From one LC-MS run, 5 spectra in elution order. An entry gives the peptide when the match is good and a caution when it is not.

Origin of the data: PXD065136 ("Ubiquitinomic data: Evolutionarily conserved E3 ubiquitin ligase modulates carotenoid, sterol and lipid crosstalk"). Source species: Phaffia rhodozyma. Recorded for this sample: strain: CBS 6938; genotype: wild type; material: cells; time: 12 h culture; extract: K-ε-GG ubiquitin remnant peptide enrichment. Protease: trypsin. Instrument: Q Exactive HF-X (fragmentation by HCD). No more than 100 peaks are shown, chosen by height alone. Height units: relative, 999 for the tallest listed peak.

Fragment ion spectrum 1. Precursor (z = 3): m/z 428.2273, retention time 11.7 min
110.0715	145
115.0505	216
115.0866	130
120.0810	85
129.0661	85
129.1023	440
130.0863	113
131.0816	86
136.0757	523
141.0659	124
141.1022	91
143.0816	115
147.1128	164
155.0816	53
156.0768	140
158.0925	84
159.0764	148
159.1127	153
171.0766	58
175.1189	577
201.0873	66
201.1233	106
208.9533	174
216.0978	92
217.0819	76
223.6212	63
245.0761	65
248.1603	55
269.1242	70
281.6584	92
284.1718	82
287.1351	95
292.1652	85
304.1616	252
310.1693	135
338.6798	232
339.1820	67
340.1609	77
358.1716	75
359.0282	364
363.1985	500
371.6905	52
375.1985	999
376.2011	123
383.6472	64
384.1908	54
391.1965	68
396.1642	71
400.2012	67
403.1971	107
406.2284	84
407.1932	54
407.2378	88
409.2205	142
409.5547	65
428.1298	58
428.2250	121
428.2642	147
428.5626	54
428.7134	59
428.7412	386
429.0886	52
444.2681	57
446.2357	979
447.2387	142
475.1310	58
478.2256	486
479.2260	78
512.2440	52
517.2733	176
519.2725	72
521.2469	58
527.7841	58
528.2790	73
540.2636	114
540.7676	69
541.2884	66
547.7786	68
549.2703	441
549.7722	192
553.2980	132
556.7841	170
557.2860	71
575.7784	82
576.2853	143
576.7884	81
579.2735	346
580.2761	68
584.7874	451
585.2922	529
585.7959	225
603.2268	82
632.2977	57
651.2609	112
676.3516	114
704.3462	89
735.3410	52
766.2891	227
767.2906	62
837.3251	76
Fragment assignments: -
Ranking: unknown

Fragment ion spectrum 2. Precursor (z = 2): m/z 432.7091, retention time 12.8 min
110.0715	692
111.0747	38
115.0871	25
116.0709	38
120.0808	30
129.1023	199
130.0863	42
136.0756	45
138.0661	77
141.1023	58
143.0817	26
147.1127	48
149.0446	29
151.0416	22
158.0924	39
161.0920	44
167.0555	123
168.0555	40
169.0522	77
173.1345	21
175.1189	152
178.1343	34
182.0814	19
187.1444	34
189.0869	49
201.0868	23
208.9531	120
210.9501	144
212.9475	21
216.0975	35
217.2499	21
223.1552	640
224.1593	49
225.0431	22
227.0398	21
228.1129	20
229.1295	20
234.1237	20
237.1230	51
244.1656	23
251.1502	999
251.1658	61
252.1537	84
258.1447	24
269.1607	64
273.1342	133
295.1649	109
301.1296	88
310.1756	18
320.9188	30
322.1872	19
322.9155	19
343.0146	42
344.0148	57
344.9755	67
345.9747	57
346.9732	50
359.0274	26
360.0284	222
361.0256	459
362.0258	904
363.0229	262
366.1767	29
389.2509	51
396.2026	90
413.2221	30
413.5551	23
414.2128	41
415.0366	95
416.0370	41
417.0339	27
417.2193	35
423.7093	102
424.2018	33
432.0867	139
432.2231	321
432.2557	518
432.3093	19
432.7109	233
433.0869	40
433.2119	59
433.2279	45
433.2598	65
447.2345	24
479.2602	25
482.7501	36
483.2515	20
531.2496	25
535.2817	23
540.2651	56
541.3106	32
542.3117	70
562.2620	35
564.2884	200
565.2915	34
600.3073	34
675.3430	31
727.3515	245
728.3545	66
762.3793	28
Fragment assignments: -
Ranking: unassigned

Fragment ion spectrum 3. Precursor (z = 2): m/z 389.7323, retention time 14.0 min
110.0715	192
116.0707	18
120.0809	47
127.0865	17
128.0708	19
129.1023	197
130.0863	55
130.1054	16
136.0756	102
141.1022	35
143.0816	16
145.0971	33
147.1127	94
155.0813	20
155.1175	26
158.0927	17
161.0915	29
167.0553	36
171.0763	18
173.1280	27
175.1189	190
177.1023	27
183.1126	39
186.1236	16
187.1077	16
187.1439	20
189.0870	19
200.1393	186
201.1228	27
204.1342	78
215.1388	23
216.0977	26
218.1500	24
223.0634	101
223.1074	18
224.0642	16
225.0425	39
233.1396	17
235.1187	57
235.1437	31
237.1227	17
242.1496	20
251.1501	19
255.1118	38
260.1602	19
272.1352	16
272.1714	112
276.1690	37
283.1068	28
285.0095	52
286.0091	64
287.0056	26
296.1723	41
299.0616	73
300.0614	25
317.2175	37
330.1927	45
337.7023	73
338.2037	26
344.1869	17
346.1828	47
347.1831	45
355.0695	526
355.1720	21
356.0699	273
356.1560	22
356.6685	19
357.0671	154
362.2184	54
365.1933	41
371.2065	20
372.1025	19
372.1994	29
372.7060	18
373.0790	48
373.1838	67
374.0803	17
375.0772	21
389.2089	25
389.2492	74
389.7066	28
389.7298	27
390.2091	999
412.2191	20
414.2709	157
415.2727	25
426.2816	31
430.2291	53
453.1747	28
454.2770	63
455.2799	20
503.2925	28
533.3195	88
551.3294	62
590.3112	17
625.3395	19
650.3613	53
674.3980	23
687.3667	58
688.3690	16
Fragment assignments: {"147.1127": "y1", "204.1342": "y2", "317.2175": "y3", "414.2709": "y4", "551.3294": "y5", "276.1690": "y5²⁺", "365.1933": "b3", "129.1023": "y1-H2O", "130.0863": "y1-NH3", "186.1236": "y2-H2O", "187.1077": "y2-NH3", "200.1393": "a2", "389.7298": "precursor²⁺", "110.0715": "Imm-H", "130.1054": "y1-H2O iso1", "415.2727": "y4 iso1"}
Ranking:
1. NIHPLGK [75%]
2. something else [25%]

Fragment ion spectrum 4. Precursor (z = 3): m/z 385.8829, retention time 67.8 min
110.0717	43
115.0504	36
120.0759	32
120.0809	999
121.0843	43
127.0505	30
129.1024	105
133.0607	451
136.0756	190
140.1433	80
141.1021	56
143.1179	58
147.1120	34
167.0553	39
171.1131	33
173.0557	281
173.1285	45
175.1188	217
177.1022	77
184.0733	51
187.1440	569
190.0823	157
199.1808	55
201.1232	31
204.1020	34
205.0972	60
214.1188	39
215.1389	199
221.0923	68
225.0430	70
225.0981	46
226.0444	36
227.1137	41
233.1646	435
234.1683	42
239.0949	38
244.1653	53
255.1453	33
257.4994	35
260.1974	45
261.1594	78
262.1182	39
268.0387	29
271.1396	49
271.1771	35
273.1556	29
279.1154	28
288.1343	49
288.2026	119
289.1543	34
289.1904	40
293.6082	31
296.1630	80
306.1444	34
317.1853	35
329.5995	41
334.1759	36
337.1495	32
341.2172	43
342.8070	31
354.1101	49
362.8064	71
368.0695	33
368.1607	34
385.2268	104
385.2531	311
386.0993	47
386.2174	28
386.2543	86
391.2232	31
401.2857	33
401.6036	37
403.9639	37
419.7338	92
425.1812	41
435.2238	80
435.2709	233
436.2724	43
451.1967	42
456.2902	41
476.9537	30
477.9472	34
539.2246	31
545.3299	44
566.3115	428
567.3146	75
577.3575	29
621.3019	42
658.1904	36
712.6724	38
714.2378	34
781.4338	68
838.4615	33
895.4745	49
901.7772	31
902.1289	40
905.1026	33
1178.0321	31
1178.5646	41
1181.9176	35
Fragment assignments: {"175.1188": "y1", "288.2026": "y2", "435.2709": "y3", "566.3115": "y4", "895.4745": "y6", "261.1594": "b2", "271.1771": "y2-NH3", "233.1646": "a2", "120.0809": "Imm-F", "121.0843": "Imm-F iso1", "234.1683": "a2 iso1", "436.2724": "y3 iso1", "567.3146": "y4 iso1"}
Ranking:
1. FISK[+114.0429]MFLR [65%]
2. something else [35%]

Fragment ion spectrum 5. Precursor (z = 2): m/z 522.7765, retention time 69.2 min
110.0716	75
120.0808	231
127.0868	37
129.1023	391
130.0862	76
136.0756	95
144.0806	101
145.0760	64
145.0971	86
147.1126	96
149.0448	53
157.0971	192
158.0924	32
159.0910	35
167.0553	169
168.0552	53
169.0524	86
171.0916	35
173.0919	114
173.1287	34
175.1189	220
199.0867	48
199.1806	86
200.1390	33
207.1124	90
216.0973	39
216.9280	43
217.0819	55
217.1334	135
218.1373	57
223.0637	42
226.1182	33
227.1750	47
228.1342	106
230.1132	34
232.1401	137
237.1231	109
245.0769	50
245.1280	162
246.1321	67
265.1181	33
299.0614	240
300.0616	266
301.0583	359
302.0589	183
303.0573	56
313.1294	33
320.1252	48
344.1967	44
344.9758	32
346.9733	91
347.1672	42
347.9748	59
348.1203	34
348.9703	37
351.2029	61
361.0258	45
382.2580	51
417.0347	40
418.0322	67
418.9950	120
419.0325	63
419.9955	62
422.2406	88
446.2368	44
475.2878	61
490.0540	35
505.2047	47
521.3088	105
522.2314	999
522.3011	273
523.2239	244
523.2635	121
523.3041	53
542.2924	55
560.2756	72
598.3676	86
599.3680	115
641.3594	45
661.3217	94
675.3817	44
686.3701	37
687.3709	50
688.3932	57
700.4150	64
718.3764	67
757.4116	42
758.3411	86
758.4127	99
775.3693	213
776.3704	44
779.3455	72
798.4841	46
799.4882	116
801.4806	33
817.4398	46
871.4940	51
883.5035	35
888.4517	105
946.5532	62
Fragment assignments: -
Ranking: no peptide assigned